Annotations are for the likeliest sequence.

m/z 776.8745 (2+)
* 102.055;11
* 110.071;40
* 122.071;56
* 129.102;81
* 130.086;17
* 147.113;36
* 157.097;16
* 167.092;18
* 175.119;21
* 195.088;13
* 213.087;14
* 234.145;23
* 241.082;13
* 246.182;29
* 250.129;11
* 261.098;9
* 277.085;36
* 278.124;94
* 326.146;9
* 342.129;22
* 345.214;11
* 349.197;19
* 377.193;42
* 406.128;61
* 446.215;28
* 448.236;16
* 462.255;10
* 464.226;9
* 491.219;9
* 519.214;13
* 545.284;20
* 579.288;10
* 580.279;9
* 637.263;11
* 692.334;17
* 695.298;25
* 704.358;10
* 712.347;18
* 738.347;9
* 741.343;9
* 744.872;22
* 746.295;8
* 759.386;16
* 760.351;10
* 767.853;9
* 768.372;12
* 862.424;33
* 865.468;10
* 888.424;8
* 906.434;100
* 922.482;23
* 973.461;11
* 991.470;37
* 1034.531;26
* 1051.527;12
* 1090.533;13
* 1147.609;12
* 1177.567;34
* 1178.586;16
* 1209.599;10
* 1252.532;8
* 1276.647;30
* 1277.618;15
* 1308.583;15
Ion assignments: 147.113 -> y1 +K, 234.145 -> y2 +S, 580.279 -> y5 +SC[+57.0215]V, 738.347 -> y7 +SA, 906.434 -> y9 +PA, 1034.531 -> y10 +K, 1147.609 -> y11 +I, 1276.647 -> y12 +E, 277.085 -> b2 +M[+15.9949]E, 406.128 -> b3 +E, 519.214 -> b4 +I, 973.461 -> b9, 129.102 -> y1-H2O, 130.086 -> y1-NH3, 888.424 -> y9-H2O, 213.087 -> b2-CH4SO, 342.129 -> b3-CH4SO, 695.298 -> b13-NH3++, 491.219 -> a4, 744.872 -> prec-CH4SO++, 767.853 -> prec-H2O++, 102.055 -> immonium E
Potential peptides:
1. M[+15.9949]EEIKPASASC[+57.0215]VSK | confident, 99%
Formula: C63H109N17O24S2
Error: +4.6 ppm
From protein: FYVE, RhoGEF and PH domain-containing protein 4 (FGD4, Q96M96)
Protein positions: 1-14
Precursor neutral mass: 1551.734 Da
Order not fixed by the main ion series: M1-E2, P6-A7, S8-A9, S10-V12

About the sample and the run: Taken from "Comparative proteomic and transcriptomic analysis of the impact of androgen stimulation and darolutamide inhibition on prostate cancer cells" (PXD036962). The sample analysed here came from Homo sapiens. Conditions of this sample: strain: VCaP; material: prostate cancer cell line. The peptides result from digestion with trypsin. The fragmentation method was HCD, and the measurements were made on Q Exactive Plus.